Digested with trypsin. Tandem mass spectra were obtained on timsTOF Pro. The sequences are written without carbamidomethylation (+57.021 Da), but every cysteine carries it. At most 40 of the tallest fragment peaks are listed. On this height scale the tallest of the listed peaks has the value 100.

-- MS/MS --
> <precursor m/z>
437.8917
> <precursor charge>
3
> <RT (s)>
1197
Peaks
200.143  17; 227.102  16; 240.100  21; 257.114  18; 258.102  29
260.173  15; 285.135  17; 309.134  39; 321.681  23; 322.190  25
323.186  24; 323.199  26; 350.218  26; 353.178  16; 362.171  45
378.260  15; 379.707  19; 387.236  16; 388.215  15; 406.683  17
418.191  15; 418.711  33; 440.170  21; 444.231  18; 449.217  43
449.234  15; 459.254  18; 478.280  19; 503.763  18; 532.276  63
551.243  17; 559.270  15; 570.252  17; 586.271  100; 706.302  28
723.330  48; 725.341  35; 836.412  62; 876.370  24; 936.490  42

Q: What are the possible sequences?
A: FTGAVLHHGNMK (near certain)

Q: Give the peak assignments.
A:
350.218 internal VLH
362.171 y6^2
418.711 y7^2
440.170 internal HGNM
449.217 y4
503.763 y9^2
532.276 y10^2
586.271 y5
706.302 y6-NH3
723.330 y6
836.412 y7

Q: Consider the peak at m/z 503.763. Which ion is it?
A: The m/z 503.763 peak is y9^2, meaning the last 9 residues (AVLHHGNMK), charge 2+.